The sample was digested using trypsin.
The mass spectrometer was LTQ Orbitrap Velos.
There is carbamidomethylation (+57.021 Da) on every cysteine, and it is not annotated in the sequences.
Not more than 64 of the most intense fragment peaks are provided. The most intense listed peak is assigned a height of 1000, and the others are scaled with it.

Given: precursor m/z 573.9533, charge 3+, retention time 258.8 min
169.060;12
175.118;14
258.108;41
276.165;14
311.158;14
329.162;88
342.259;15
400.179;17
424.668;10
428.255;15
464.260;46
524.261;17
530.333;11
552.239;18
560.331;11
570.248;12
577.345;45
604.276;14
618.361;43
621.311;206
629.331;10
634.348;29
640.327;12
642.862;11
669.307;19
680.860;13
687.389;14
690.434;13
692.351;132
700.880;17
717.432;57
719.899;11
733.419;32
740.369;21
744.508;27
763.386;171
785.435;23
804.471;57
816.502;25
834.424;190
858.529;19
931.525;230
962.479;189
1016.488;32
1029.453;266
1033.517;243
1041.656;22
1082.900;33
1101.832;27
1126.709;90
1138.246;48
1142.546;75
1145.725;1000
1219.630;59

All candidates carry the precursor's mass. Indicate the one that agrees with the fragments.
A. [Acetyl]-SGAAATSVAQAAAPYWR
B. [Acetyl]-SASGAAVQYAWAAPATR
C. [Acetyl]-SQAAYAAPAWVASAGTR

A fits best.

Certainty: 99%
Fragment annotation: 175.12 (y1+), 524.26 (y3+), 621.31 (y4+), 311.16 (y4++), 692.35 (y5+), 763.39 (y6+), 834.42 (y7+), 962.48 (y8+), 1033.52 (y9+), 1219.63 (y11+), 258.11 (b3+), 400.18 (b5+), 1016.49 (y9-NH3+), 169.06 (b2-H2O+), 570.25 (b7-H2O+)